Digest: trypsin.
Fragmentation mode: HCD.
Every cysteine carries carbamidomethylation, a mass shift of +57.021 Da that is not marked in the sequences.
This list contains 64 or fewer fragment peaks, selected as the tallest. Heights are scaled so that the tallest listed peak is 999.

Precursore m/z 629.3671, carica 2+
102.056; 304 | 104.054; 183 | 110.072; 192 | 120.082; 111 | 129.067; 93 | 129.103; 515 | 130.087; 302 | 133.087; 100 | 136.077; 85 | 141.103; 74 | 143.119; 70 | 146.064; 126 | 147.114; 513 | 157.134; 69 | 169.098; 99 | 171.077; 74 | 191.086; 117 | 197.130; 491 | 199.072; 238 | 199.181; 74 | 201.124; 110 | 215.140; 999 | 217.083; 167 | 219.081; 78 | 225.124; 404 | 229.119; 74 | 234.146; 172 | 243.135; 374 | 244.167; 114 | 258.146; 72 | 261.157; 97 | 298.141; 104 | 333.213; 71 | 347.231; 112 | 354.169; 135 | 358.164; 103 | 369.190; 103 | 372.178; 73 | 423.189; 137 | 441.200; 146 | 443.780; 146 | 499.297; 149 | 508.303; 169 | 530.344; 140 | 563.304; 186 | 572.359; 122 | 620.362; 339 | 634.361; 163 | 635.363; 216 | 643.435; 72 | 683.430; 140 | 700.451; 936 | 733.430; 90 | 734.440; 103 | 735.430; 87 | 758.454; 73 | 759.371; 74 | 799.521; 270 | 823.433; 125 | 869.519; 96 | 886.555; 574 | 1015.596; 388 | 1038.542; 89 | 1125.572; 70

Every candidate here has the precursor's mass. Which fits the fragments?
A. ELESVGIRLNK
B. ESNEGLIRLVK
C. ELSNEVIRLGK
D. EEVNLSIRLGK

A (ELESVGIRLNK). b and y ions that find a matching peak: 13 for A, 2 for B, 4 for C and 2 for D.

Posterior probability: 99%
Fragment matches: a2+ at 215.140, y6+ at 700.451, y8+ at 886.555, y1-H2O+ at 129.103, y1+ at 147.114, b2-H2O+ at 225.124, y9+ at 1015.596, b2+ at 243.135, precursor-H2O++ at 620.362, a1+ at 102.056, y1-NH3+ at 130.087, y7+ at 799.521, internal ES-H2O at 199.072, y9++ at 508.303, internal ES at 217.083, b9++ at 499.297, b4-H2O+ at 441.200, y8++ at 443.780, y6-NH3+ at 683.430, y4+ at 530.344, b3-H2O+ at 354.169, y2+ at 261.157, y8-NH3+ at 869.519, b3+ at 372.178, y5+ at 643.435